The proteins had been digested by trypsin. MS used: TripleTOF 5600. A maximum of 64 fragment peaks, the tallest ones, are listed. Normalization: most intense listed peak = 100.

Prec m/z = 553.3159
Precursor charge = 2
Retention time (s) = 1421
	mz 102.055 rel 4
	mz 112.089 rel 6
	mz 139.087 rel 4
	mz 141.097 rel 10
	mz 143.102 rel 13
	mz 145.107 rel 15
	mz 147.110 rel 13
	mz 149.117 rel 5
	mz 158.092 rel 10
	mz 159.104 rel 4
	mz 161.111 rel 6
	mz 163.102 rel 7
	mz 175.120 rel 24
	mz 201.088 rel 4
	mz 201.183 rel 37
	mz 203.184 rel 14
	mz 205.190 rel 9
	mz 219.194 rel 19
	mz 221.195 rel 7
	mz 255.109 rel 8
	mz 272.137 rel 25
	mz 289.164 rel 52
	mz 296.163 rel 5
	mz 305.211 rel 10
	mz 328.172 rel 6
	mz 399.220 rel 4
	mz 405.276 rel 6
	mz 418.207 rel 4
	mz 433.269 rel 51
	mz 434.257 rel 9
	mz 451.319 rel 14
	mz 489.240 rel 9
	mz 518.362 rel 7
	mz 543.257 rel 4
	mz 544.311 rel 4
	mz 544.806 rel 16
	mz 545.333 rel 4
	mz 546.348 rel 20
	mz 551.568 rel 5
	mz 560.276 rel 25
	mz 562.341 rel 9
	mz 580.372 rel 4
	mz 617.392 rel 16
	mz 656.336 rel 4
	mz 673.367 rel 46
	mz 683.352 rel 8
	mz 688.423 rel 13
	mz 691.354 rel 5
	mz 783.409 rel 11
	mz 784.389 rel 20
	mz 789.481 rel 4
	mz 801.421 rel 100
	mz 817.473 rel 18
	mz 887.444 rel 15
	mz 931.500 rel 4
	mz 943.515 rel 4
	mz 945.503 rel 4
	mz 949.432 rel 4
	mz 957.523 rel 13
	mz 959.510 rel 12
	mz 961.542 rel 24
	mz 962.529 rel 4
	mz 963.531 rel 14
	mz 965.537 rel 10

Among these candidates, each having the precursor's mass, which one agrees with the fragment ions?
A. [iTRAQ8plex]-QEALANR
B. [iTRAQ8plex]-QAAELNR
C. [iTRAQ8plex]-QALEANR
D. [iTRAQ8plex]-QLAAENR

Option D: [iTRAQ8plex]-QLAAENR.

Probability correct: 99%
Explained peaks:
102.055 → imm(E)
158.092 → y1-NH3
175.120 → y1
201.088 → internal AE
272.137 → y2-NH3
289.164 → y2
305.211 → cleaved tag
405.276 → a1
418.207 → y3
433.269 → b1
489.240 → y4
518.362 → a2
543.257 → y5-NH3
544.311 → prec-H2O++
544.806 → prec-NH3++
546.348 → b2
560.276 → y5
617.392 → b3
656.336 → y6-NH3
673.367 → y6
688.423 → b4
789.481 → a5
817.473 → b5
931.500 → b6